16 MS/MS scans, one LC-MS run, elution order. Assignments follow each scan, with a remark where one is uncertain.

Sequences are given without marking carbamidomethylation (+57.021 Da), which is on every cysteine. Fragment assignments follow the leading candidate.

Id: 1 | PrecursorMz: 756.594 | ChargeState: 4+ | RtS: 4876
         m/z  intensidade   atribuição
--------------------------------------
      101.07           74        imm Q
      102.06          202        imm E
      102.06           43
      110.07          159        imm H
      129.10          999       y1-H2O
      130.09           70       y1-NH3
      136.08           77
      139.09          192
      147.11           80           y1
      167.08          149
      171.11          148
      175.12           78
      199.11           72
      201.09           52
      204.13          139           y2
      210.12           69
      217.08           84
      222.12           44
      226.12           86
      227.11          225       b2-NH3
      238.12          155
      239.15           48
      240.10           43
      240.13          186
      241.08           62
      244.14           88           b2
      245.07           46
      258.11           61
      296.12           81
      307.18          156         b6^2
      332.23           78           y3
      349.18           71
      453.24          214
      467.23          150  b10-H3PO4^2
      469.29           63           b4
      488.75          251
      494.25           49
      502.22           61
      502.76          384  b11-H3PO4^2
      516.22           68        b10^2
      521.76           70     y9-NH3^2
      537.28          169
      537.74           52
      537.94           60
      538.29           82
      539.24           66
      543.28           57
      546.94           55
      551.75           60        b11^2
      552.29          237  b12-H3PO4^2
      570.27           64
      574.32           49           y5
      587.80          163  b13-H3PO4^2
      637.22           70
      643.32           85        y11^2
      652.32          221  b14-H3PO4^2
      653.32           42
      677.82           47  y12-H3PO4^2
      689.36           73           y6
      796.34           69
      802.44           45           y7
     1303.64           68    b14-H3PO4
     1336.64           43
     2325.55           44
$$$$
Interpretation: SRPKSGGS(ph)GHAVAEPAS(ph)PEQELDQNKGK isolated at M+2 [65%]; SRPKS(ph)GGSGHAVAEPAS(ph)PEQELDQNKGK isolated at M+2 [30%]
Protein match: Proliferation marker protein Ki-67 (MKI67, P46013)
Measured neutral mass: 3022.347 Da (M+2 peak)

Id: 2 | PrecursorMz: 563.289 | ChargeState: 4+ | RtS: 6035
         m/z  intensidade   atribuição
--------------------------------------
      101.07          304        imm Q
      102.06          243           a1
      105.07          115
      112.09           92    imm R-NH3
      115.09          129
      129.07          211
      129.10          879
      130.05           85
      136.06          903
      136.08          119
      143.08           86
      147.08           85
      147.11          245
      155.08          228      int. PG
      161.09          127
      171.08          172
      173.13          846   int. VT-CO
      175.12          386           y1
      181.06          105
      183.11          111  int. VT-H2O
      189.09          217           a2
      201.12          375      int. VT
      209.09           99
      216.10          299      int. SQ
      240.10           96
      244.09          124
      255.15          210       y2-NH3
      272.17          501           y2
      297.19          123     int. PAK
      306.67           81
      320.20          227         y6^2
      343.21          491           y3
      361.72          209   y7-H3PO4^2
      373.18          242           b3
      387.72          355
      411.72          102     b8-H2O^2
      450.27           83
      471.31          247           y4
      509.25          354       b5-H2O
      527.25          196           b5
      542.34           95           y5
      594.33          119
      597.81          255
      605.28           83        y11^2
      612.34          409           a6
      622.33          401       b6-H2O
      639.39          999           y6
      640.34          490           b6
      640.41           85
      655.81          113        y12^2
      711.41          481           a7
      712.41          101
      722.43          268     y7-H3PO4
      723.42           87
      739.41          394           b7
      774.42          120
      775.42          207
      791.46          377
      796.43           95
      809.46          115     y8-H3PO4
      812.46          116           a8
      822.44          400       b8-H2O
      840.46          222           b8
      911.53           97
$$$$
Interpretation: ESRPGLVTVTSSQST(ph)PAKAPR isolated at M+1 [95%]
PTMs: phosphorylation on T15
Protein match: Denticleless protein homolog (DTL, Q9NZJ0)
Measured neutral mass: 2249.127 Da (M+1 peak)
Residues the ladder does not order: E1-R3, P4-G5, S11-T15

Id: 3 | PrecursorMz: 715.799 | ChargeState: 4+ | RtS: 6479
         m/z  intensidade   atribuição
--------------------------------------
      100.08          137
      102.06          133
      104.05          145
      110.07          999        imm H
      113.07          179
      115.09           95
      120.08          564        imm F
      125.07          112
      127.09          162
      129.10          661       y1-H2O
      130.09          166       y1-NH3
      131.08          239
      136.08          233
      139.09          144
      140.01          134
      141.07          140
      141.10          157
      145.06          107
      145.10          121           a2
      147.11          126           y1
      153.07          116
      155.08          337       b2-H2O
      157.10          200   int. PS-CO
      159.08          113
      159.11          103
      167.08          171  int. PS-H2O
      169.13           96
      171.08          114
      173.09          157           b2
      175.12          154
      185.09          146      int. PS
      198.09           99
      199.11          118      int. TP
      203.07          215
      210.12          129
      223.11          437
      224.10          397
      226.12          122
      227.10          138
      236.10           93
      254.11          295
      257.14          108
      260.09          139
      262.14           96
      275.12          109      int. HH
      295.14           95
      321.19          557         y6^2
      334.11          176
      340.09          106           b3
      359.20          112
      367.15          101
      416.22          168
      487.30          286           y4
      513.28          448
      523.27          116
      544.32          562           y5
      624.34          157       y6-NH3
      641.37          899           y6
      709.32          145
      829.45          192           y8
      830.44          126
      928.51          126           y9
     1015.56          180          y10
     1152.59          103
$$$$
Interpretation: ATS(ph)PSSSVS(ph)GDFDDGHHSVSTPGPSRK isolated at M+1 [25%]; ATS(ph)PSSS(ph)VSGDFDDGHHSVSTPGPSRK isolated at M+1 [20%]; ATS(ph)PS(ph)SSVSGDFDDGHHSVSTPGPSRK isolated at M+1 [15%]; ATS(ph)PSS(ph)SVSGDFDDGHHSVSTPGPSRK isolated at M+1 [15%]; anything else [25%]
Measured neutral mass: 2859.167 Da (M+1 peak)

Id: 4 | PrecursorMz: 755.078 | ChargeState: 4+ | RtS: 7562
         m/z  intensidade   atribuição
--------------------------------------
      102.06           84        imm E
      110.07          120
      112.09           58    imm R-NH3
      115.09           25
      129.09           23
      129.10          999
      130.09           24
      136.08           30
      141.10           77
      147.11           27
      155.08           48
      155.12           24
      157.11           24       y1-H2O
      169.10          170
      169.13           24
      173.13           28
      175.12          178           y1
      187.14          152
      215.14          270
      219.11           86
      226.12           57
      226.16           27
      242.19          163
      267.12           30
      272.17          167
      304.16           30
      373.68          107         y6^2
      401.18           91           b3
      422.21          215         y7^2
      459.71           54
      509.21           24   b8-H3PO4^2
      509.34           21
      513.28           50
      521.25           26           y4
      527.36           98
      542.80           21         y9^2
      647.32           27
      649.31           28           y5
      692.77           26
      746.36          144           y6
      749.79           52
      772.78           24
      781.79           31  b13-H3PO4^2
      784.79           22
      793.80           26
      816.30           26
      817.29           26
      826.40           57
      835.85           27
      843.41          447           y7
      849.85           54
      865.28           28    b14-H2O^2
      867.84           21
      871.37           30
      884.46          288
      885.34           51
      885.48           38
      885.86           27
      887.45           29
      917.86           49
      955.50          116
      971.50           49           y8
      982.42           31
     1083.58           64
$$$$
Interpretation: REDS(ph)M(ox)EDRGEEDDSLAIKPPQQMSR isolated at M+2 [85%]; anything else [15%]
PTMs: phosphorylation on S4 and oxidation on M5
Measured neutral mass: 3016.283 Da (M+2 peak)
Residues the ladder does not order: R1-D3, S4-A16, Q22-S24

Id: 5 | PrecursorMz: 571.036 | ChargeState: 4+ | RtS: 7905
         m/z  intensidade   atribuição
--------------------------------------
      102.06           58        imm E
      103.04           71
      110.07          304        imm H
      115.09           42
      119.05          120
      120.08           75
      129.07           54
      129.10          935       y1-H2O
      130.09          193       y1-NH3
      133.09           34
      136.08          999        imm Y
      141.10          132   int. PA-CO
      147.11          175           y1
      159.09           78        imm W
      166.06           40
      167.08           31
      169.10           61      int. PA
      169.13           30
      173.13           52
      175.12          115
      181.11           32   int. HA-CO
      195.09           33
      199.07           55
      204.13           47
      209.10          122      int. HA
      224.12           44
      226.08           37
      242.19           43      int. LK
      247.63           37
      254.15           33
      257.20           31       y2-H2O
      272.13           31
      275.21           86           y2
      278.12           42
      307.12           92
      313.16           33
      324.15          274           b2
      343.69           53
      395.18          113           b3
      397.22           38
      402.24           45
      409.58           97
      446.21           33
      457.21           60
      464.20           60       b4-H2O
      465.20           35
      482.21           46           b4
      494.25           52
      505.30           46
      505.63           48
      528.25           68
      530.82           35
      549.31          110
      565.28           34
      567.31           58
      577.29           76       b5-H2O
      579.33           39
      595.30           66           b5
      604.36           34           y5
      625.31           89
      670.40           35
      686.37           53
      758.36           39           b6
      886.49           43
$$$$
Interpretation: WHASLYPASGRSS(ph)PVESLKK isolated at M+1 [55%]; WHASLYPASGRS(ph)SPVESLKK isolated at M+1 [15%]; WHASLYPAS(ph)GRSSPVESLKK isolated at M+1 [15%]; anything else [15%]
Protein match: Eukaryotic translation initiation factor 4E transporter (EIF4ENIF1, Q9NRA8)
Measured neutral mass: 2280.115 Da (M+1 peak)

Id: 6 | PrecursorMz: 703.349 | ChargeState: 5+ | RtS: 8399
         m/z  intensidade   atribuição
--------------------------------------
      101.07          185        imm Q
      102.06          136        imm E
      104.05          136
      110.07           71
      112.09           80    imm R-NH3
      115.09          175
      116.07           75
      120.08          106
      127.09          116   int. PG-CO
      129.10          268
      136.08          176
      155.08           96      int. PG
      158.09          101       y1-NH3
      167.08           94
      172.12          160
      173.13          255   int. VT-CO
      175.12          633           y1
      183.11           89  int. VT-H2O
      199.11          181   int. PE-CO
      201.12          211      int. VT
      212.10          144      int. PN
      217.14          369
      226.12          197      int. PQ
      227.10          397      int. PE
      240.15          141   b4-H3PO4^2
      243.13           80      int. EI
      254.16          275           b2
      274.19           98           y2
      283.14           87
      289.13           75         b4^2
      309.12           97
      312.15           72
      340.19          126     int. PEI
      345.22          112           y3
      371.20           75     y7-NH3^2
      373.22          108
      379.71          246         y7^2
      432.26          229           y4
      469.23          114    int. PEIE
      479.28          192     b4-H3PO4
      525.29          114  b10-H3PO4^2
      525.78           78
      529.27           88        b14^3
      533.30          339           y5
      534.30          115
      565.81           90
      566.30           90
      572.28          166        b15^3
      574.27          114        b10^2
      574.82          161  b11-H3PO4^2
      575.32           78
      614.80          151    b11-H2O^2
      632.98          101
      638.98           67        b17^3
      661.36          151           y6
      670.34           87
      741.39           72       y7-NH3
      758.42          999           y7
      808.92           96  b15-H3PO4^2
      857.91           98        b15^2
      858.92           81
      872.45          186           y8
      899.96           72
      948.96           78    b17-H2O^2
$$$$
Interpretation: RPRS(ph)PGSNSKVPEIEVTVEGPNNNNPQTSAVR isolated at M+2 [80%]; anything else [20%]
Measured neutral mass: 3511.709 Da (M+2 peak)

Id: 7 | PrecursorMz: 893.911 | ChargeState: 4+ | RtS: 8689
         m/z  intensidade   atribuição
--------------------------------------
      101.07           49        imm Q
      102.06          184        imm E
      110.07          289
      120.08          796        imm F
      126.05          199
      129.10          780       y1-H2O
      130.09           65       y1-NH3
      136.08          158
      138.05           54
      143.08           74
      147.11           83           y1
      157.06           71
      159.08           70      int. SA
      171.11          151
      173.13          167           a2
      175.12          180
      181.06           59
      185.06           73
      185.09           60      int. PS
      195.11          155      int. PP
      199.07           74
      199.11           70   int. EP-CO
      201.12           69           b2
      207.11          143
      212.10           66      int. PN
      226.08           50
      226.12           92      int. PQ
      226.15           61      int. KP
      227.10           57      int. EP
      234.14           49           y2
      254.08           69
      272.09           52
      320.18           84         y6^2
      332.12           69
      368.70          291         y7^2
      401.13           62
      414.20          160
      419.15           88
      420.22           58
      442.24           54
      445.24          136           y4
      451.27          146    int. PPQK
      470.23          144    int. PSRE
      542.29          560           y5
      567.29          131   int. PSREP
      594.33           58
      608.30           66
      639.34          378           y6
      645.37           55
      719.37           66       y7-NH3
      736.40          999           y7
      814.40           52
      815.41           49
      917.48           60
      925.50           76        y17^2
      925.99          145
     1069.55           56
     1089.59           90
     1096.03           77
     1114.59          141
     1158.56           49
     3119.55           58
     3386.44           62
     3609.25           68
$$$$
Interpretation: LSFS(ph)DSESDNSADSSLPSREPPPPQKPPPPNSK isolated at M+1 [20%]; LSFSDSESDNSADSS(ph)LPSREPPPPQKPPPPNSK isolated at M+1 [15%]; LSFSDS(ph)ESDNSADSSLPSREPPPPQKPPPPNSK isolated at M+1 [15%]; LSFSDSES(ph)DNSADSSLPSREPPPPQKPPPPNSK isolated at M+1 [10%]; anything else [40%]
Measured neutral mass: 3571.615 Da (M+1 peak)

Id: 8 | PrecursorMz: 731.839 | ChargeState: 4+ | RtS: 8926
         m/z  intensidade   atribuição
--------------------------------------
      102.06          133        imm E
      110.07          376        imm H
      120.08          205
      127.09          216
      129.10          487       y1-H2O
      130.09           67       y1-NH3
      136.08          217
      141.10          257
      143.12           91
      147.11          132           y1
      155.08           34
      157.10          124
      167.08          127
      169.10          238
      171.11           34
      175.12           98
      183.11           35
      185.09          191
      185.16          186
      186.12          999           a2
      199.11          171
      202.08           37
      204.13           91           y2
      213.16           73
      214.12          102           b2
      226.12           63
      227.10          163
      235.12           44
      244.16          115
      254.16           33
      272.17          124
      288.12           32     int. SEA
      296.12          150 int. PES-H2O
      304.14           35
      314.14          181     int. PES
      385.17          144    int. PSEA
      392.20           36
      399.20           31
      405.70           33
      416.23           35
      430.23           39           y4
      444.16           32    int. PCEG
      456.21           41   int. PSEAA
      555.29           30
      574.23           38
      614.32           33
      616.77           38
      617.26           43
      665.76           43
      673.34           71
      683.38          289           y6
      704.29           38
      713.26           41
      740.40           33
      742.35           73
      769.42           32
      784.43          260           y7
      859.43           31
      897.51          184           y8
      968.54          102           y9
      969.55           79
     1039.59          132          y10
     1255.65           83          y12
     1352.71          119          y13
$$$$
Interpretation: NVPESSPHS(ph)PCEGLPSEAALTPRPEGK isolated at M+1 [40%]; NVPESS(ph)PHSPCEGLPSEAALTPRPEGK isolated at M+1 [35%]; NVPES(ph)SPHSPCEGLPSEAALTPRPEGK isolated at M+1 [10%]
Protein match: Zinc finger SWIM domain-containing protein 8 (ZSWIM8, A7E2V4)
Measured neutral mass: 2923.327 Da (M+1 peak)

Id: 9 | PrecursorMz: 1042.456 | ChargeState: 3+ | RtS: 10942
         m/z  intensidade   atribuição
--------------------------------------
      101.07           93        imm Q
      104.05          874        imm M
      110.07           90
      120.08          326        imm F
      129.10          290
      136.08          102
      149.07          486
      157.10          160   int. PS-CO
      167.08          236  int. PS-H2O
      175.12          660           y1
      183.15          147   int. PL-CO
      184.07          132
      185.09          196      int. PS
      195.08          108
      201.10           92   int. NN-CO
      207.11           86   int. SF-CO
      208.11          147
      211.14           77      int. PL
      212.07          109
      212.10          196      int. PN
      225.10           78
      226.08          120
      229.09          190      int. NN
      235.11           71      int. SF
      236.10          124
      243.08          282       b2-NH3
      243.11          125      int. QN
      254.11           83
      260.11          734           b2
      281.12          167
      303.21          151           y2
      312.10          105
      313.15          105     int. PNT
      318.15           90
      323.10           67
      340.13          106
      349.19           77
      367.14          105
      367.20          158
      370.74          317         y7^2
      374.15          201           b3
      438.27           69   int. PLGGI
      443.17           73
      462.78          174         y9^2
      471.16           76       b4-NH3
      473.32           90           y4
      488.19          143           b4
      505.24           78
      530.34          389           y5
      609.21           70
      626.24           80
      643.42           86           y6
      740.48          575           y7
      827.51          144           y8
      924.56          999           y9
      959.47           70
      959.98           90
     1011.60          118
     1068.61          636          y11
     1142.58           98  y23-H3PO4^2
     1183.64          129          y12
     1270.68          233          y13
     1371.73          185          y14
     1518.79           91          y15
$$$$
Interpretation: MQNNSS(ph)PSIS(ph)PNTSFTSDGSPSPLGGIKR isolated at M+2 [65%]; MQNNSS(ph)PS(ph)ISPNTSFTSDGSPSPLGGIKR isolated at M+2 [15%]; MQNNS(ph)SPSIS(ph)PNTSFTSDGSPSPLGGIKR isolated at M+2 [5%]
Protein match: 5'-3' exoribonuclease 2 (XRN2, Q9H0D6)
Measured neutral mass: 3124.346 Da (M+2 peak)

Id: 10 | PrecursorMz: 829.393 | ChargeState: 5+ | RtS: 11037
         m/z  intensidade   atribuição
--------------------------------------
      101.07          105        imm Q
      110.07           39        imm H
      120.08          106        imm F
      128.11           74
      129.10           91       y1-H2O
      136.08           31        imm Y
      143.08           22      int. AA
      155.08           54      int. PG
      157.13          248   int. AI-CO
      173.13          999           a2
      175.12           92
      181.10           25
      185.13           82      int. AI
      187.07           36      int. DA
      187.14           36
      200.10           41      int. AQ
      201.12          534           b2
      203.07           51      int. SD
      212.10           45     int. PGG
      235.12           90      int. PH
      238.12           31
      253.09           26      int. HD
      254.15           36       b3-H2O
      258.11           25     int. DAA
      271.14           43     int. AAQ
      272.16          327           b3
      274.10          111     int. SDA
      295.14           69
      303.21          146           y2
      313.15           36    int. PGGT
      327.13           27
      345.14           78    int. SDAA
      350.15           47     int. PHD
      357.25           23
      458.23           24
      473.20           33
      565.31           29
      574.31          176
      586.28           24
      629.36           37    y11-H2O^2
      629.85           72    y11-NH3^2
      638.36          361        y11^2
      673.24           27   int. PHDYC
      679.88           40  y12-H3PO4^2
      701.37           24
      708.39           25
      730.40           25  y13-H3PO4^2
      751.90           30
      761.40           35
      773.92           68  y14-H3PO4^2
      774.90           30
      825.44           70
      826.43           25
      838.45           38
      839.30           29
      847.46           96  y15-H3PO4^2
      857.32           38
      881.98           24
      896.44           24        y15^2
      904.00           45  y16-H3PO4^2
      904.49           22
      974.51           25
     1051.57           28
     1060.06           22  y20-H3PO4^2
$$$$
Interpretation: TVAISDAAQLPHDYCTT(ph)PGGTLFSTT(ph)PGGTRIIYDRK isolated at M+2 [30%]; TVAIS(ph)DAAQLPHDYCTTPGGTLFSTT(ph)PGGTRIIYDRK isolated at M+2 [30%]; TVAISDAAQLPHDY(ph)CTTPGGTLFSTT(ph)PGGTRIIYDRK isolated at M+2 [10%]; TVAISDAAQLPHDYCT(ph)TPGGTLFSTT(ph)PGGTRIIYDRK isolated at M+2 [5%]; anything else [25%]
Measured neutral mass: 4141.929 Da (M+2 peak)

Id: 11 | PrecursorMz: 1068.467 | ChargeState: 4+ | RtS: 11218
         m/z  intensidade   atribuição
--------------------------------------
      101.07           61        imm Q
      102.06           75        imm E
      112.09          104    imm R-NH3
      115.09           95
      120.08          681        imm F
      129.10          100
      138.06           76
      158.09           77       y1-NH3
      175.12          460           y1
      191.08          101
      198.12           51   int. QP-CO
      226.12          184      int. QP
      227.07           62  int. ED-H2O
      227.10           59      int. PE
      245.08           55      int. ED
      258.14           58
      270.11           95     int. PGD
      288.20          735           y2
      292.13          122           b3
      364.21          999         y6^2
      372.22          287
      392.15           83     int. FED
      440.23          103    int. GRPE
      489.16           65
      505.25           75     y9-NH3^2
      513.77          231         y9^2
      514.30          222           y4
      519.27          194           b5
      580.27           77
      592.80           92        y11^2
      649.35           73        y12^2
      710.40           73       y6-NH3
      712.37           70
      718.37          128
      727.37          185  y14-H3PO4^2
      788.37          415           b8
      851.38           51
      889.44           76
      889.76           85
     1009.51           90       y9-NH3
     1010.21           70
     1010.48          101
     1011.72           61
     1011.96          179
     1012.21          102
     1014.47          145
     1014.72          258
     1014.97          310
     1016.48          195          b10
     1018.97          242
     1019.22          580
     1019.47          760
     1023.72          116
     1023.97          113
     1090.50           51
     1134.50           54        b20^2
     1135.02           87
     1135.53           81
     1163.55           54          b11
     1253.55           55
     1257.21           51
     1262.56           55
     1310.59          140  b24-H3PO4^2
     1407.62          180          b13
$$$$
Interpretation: SGFARPGDVEFEDFSQPMNRAPS(ph)DSS(ph)LGTPSDGRPELR isolated at M+2 [35%]; SGFARPGDVEFEDFSQPMNRAPS(ph)DS(ph)SLGTPSDGRPELR isolated at M+2 [25%]; SGFARPGDVEFEDFS(ph)QPMNRAPSDSS(ph)LGTPSDGRPELR isolated at M+2 [15%]; SGFARPGDVEFEDFS(ph)QPMNRAPSDS(ph)SLGTPSDGRPELR isolated at M+2 [10%]; anything else [15%]
Protein match: Cdc42-interacting protein 4 (TRIP10, Q15642)
Measured neutral mass: 4269.839 Da (M+2 peak)

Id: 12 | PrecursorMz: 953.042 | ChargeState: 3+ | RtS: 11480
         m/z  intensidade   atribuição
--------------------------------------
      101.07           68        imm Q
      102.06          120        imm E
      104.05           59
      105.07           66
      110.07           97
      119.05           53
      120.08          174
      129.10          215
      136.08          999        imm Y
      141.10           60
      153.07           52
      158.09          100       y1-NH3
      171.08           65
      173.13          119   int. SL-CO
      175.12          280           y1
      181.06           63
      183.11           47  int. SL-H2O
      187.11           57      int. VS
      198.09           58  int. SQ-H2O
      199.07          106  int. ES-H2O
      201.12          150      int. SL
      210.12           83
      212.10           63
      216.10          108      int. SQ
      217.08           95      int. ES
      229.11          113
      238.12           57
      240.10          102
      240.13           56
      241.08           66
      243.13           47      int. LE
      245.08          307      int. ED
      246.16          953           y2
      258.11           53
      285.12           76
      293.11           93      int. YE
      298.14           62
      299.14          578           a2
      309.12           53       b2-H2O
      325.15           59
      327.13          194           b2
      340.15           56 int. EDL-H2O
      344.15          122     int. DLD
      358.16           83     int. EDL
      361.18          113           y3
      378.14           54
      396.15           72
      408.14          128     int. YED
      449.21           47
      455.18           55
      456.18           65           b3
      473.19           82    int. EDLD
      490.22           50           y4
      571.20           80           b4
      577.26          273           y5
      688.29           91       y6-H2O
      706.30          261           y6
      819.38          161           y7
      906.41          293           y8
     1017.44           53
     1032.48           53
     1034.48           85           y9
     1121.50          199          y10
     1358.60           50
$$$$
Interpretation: YYEDLDEVS(ph)STSS(ph)VSQSLESEDAR isolated at M+1 [15%]; YYEDLDEVSSTS(ph)S(ph)VSQSLESEDAR isolated at M+1 [15%]; YYEDLDEVSS(ph)TSS(ph)VSQSLESEDAR isolated at M+1 [15%]; YYEDLDEVS(ph)STS(ph)SVSQSLESEDAR isolated at M+1 [10%]; anything else [45%]
Measured neutral mass: 2856.104 Da (M+1 peak)

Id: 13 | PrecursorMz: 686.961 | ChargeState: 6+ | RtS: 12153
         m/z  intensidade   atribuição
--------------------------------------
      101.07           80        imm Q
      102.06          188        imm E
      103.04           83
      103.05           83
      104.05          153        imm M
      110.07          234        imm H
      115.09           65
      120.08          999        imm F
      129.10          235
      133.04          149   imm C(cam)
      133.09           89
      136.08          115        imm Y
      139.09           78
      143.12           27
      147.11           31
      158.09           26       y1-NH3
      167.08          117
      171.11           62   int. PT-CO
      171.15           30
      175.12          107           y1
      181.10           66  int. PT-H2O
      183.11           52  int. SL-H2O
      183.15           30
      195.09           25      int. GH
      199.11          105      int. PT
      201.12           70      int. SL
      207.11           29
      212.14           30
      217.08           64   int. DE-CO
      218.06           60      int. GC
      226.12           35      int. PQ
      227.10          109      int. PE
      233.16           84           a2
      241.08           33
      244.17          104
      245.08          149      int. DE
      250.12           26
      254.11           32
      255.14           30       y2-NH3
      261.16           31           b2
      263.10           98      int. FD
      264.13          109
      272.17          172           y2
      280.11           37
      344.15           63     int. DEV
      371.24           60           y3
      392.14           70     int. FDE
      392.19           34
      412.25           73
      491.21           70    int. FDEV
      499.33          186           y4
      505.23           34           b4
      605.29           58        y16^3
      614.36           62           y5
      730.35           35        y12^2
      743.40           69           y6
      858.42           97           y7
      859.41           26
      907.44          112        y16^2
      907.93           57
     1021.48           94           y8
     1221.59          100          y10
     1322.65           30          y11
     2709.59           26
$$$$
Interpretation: IFDEVMGCFSDS(ph)PPQS(ph)PTFPEAGHTSLYDEDKVPR isolated at M+1 [50%]; IFDEVMGCFS(ph)DSPPQS(ph)PTFPEAGHTSLYDEDKVPR isolated at M+1 [10%]; IFDEVMGCFS(ph)DS(ph)PPQSPTFPEAGHTSLYDEDKVPR isolated at M+1 [10%]; IFDEVMGCFSDS(ph)PPQSPT(ph)FPEAGHTSLYDEDKVPR isolated at M+1 [10%]; anything else [20%]
Measured neutral mass: 4115.722 Da (M+1 peak)

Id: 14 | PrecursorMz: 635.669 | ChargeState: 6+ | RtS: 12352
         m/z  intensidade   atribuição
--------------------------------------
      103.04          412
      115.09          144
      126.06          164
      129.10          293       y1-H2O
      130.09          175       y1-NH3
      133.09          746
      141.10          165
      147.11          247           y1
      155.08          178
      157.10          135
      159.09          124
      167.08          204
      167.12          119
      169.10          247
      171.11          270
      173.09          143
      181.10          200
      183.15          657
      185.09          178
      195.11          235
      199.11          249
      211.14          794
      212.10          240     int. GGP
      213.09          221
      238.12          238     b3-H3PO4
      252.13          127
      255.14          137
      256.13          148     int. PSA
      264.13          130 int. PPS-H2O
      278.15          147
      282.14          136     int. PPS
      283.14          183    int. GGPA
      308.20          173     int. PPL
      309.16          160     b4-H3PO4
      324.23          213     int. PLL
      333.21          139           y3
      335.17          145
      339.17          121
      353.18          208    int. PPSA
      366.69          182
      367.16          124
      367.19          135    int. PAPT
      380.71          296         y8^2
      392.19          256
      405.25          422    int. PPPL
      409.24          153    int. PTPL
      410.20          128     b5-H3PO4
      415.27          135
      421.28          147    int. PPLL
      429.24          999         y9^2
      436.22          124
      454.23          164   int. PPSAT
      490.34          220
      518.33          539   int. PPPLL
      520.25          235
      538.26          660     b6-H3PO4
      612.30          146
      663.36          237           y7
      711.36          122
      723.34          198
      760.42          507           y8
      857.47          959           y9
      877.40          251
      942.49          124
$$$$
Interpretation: AS(ph)PATQPPPLLPPSATGPDATVGGPAPTPLLPPSATASVK isolated at M+2 [75%]; ASPAT(ph)QPPPLLPPSATGPDATVGGPAPTPLLPPSATASVK isolated at M+2 [10%]; anything else [15%]
Protein match: KH domain-containing, RNA-binding, signal transduction-associated protein 1 (KHDRBS1, Q07666)
Measured neutral mass: 3807.970 Da (M+2 peak)

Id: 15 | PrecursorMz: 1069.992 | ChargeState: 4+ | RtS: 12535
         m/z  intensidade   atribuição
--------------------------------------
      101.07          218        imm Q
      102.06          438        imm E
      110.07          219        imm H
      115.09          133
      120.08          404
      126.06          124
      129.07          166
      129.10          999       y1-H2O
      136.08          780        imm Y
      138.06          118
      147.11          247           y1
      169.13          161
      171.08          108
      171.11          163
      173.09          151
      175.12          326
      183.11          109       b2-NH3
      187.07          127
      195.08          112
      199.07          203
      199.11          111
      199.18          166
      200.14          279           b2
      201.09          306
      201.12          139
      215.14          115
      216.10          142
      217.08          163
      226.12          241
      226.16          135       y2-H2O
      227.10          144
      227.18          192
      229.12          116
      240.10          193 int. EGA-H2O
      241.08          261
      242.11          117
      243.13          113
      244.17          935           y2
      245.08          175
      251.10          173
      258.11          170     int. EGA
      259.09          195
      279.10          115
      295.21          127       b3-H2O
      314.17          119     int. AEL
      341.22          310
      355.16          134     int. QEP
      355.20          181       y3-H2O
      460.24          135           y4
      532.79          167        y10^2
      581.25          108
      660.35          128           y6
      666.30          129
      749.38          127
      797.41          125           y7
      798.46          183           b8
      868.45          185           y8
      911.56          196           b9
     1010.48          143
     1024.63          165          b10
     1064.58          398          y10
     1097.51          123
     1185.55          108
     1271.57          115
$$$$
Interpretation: AKLLTAAELLLDYDTGS(ph)EEAEEGAESS(ph)QEPVAHTVSEPK isolated at M+2 [20%]; AKLLTAAELLLDYDTGS(ph)EEAEEGAES(ph)SQEPVAHTVSEPK isolated at M+2 [15%]; AKLLTAAELLLDYDT(ph)GSEEAEEGAESS(ph)QEPVAHTVSEPK isolated at M+2 [10%]; AKLLTAAELLLDYDT(ph)GSEEAEEGAES(ph)SQEPVAHTVSEPK isolated at M+2 [10%]; anything else [45%]
Measured neutral mass: 4275.939 Da (M+2 peak)

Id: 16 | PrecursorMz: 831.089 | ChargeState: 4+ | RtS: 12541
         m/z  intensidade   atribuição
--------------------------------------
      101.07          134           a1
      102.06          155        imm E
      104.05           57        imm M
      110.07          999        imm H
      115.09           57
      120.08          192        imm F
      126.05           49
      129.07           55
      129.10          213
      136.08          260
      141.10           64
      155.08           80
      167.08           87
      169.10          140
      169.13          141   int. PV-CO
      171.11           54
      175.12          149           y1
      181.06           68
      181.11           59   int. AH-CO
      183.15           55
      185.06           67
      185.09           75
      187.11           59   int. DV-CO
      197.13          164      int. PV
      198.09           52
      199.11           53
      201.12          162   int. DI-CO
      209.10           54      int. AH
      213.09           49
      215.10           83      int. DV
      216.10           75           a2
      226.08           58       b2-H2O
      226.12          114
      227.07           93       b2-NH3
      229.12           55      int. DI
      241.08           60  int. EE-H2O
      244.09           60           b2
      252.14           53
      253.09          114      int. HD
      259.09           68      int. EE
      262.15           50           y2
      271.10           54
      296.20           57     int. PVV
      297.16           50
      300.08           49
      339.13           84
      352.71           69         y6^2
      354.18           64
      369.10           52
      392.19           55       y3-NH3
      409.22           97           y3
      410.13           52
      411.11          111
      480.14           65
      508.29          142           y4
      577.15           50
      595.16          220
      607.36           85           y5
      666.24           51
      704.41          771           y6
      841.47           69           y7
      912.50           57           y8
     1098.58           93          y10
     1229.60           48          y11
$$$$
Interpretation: QDS(ph)DS(ph)DVVDIEEAEHDFMGEAHPVVFSR isolated at M+1 [90%]
PTMs: phosphorylation on S3 and phosphorylation on S5
Protein match: Calmodulin-regulated spectrin-associated protein 1 (CAMSAP1, Q5T5Y3)
Measured neutral mass: 3320.327 Da (M+1 peak)
Residues the ladder does not order: Q1-D2, S3-F17, G19-E20

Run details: The specimen is from Homo sapiens. Sample details: health: multiple myeloma; strain: MM.1S; extract: phosphopeptide enrichment (Fe3+-IMAC). Proteolysis: trypsin. How were the spectra acquired? On Q Exactive Plus, using HCD.